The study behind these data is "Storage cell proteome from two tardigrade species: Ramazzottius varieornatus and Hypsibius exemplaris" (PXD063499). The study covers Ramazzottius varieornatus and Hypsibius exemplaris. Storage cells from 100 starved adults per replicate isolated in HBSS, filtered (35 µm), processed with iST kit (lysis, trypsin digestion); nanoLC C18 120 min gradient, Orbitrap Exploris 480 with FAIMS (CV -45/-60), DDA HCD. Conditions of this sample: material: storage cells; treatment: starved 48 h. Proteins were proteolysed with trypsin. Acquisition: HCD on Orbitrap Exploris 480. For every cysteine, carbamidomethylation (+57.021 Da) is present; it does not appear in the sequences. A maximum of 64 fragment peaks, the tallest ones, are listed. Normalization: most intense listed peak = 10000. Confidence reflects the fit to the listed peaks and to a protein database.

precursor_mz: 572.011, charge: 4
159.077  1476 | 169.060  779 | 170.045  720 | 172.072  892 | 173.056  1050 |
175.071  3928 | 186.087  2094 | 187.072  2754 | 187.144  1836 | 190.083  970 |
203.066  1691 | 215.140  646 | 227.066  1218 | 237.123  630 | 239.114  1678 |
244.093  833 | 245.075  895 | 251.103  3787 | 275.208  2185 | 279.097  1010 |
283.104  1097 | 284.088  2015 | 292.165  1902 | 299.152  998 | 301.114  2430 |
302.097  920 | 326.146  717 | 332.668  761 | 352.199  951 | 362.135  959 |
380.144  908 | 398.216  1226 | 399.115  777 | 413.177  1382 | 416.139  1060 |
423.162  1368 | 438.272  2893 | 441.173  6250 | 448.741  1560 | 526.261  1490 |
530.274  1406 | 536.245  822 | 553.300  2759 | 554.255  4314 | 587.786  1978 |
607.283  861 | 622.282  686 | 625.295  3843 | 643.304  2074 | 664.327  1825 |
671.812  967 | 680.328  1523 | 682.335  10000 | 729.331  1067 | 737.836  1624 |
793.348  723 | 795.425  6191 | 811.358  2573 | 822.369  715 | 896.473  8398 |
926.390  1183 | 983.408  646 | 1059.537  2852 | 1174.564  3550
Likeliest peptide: N[Deamidated]STHIAGEDGQDYTIEDYKK
Confidence: 98%
Mods: deamidation on N1 | Chemical formula: C97H145N25O39 | Share of listed intensity explained: 94% | Cleavages seen: 15 of 19 | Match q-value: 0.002 | Protein match: Uncharacterized protein (RvY_08641-1, A0A1D1VB77) | Stretches of unproven order: N1-S2, T3-H4, G7-E8
Labelled peaks: internal-GE-CO 159.077, internal-GE-H2O 169.060, internal-DG 173.056, a2 175.071, internal-GQ 186.087, internal-GE 187.072, internal-TI-CO 187.144, b2 203.066, internal-TI 215.140, internal-ED-H2O 227.066, internal-TH 239.114, internal-QD 244.093, internal-ED 245.075, internal-DY-CO 251.103, y2 275.208, internal-DY 279.097, internal-GED-H2O 284.088, internal-YK 292.165, internal-DGQ 301.114, internal-GED 302.097, internal-STH 326.146, y5-H2O(2+) 332.668, internal-THI 352.199, internal-DYT-H2O 362.135, internal-DYT 380.144, y6(2+) 398.216, a4 413.177, internal-DGQD 416.139, b4-H2O 423.162, y3 438.272, b4 441.173, y7(2+) 448.741, a5 526.261, y8(2+) 530.274, b5-H2O 536.245, y4 553.300, b5 554.255, y9(2+) 587.786, b6-H2O 607.283, b6 625.295, y10-NH3(2+) 643.304, y5-H2O 664.327, y11-NH3(2+) 671.812, y11(2+) 680.328, y5 682.335, y12-NH3(2+) 729.331, y12(2+) 737.836, b8-H2O 793.348, y6 795.425, b8 811.358, y7 896.473, b9 926.390, b10 983.408, y8 1059.537, y9 1174.564